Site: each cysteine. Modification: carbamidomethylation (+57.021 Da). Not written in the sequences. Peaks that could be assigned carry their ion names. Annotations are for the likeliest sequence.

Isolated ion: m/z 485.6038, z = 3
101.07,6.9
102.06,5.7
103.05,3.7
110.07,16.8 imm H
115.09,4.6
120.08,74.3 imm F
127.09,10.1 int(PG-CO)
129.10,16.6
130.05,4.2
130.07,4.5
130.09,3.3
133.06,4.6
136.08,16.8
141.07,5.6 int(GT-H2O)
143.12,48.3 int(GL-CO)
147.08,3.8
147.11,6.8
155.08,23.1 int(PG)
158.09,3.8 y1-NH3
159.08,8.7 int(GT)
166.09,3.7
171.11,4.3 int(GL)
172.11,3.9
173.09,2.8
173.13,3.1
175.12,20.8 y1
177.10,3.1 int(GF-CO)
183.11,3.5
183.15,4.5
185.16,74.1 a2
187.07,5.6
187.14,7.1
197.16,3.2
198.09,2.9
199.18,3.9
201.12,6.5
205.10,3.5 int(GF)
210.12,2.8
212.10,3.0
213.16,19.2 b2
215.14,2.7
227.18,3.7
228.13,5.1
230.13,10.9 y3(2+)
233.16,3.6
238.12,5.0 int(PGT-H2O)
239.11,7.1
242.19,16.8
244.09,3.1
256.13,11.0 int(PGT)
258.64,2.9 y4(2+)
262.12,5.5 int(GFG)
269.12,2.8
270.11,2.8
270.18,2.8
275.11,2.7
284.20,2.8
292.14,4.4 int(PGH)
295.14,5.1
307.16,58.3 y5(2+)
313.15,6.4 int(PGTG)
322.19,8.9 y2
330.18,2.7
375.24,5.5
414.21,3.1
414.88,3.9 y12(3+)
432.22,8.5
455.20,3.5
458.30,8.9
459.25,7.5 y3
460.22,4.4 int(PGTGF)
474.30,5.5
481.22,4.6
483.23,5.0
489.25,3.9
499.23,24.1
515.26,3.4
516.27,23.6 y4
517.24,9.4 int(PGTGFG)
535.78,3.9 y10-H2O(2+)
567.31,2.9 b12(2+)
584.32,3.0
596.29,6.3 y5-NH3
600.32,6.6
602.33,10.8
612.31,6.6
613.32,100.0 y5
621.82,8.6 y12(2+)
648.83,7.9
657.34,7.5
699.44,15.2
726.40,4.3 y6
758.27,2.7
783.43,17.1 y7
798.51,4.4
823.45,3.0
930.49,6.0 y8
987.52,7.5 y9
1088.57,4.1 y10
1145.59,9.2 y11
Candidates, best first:
1. LVPGTGFGLPGHFR, probability 0.99
Calculated monoisotopic mass: 1453.7830 Da | Bonds covered: 12 of 13 | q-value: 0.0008 | Source protein: Aminotransferase (Cthe_0580, A3DCY7) | Precursor neutral mass: 1453.790 Da | Termini: one end was not made by the enzyme

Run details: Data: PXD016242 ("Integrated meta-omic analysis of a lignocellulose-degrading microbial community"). Sample details: organism: SEM1b microbial consortium (Ruminiclostridium thermocellum, Coprothermobacter proteolyticus, Methanothermobacter thermautotrophicus and others); material: cells from culture; medium: spruce cellulose medium; time: 38 h. Cleaved with trypsin. MS2 spectra: HCD, acquired on Q Exactive.